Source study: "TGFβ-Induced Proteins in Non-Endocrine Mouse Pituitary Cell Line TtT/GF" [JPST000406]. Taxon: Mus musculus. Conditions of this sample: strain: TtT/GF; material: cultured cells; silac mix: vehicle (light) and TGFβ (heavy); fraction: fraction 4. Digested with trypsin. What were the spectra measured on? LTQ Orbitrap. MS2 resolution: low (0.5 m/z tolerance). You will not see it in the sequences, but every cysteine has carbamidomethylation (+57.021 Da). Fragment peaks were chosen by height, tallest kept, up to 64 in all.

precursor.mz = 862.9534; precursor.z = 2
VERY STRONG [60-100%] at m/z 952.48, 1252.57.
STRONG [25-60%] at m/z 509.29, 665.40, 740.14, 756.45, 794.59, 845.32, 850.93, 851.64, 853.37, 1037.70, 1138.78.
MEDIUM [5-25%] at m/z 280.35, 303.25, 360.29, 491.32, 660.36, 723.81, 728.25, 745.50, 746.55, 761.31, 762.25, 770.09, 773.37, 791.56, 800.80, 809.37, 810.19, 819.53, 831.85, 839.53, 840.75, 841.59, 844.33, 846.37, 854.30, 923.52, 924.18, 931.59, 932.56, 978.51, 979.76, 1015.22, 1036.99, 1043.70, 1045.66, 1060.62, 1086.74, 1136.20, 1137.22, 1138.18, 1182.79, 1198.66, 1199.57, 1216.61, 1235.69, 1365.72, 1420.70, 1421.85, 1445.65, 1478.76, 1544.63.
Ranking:
1. FVLINWTGEGVNDVR[Label:13C(6)] - 0.99
Formula: C72[13C]6H119N21O23; Share of listed intensity explained: 46%; Cleavages seen: 10 of 14; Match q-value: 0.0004; Organism: Mus musculus; Order not fixed by the main ion series: F1-V2, G10-V11, N12-D13, V14-R15
Fragment annotation:
- 280.35: y2
- 360.29: b3
- 491.32: y4-H2O
- 509.29: y4
- 665.40: y6
- 740.14: y13^2+
- 745.50: a6
- 756.45: b6-NH3
- 773.37: b6
- 851.64: y8
- 931.59: b8
- 952.48: y9
- 1060.62: b9
- 1138.78: y10
- 1198.66: b11-H2O
- 1199.57: b11-NH3
- 1216.61: b11
- 1252.57: y11
- 1365.72: y12
- 1445.65: b13
- 1478.76: y13